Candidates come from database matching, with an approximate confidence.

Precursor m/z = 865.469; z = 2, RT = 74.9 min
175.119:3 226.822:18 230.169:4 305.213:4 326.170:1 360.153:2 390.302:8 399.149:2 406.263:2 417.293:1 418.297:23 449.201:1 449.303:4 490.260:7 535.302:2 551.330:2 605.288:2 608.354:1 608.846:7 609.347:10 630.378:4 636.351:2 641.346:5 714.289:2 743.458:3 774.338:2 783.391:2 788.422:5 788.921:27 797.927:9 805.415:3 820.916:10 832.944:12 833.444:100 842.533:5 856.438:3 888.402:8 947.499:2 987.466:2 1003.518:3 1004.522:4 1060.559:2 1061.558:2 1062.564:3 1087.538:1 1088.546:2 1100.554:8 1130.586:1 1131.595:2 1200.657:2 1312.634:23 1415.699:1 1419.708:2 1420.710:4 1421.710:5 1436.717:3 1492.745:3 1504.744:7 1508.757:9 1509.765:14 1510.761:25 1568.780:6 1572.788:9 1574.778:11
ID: [TMTpro]-LPDLVPGEDVTDR
Conf.: firm, 99%
Alternative assignments: none close
PTMs: a TMTpro tag on the N-terminus | Molecular formula: C69[13C]7H125N17[15N]2O26 | Calculated monoisotopic mass: 1728.9219 Da | Share of listed intensity explained: 23% | Cleavages seen: 7 of 12 | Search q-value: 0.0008 | From protein: Pyruvate dehydrogenase E1 component (ace, Q6MQR6) | Residues: 538-550 | Precursor neutral mass: 1728.923 Da | Order taken from the database: P2-D3, P6-E8, V10-D12
Assignments:
175.119  y1
490.260  y4
605.288  y5
888.402  y8
987.466  y9
1100.554  y10
1312.634  y12
418.297  b1
630.378  b3
743.458  b4
842.533  b5
390.302  a1
326.170  internal PDL
399.149  internal PGED
305.213  intact tag

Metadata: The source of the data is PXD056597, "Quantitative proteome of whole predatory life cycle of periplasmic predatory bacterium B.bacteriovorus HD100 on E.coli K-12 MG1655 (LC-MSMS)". The sample originates from Bdellovibrio bacteriovorus HD100. Sample conditions: strain: HD100 and K-12 MG1655; material: cell pellet; genotype: wild type; medium: Ca/HEPES buffer. Proteolysis: trypsin. Spectra were acquired on Orbitrap Fusion Lumos.